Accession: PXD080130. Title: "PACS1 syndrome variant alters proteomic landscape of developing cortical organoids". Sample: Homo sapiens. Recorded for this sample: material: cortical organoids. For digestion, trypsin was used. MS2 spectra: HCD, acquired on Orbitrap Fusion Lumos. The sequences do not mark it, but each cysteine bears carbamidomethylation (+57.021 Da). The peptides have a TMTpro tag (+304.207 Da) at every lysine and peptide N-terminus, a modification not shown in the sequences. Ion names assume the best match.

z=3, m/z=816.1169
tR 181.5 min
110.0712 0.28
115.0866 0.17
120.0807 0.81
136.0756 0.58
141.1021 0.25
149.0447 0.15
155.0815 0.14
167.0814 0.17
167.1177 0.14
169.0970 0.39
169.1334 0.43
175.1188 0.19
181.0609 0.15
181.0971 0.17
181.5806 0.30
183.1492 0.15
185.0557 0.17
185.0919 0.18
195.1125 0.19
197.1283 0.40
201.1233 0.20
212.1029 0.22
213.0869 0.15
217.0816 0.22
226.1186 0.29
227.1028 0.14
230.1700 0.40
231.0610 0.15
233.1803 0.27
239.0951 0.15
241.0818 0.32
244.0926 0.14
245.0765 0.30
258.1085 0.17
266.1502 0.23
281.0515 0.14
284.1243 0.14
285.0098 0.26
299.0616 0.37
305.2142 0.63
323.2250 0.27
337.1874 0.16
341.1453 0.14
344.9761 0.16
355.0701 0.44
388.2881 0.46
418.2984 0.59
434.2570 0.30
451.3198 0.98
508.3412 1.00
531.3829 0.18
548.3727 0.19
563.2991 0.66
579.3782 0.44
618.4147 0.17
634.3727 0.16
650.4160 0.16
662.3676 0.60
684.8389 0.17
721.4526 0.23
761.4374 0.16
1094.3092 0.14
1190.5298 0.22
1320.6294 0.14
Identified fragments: y1 (451.32); y2 (508.34); y3 (579.38); b1 (434.26); b2 (563.30); b3 (662.37); a3 (634.37); cleaved tag (305.21)
Possible identities:
1. EEVIRKS(ph)GLS(ph)AGK (confident)
Theoretical neutral mass: 2445.3215 Da | Mass error: +3.0 ppm | Intensity explained: 26% | Bonds covered: 6 of 12 | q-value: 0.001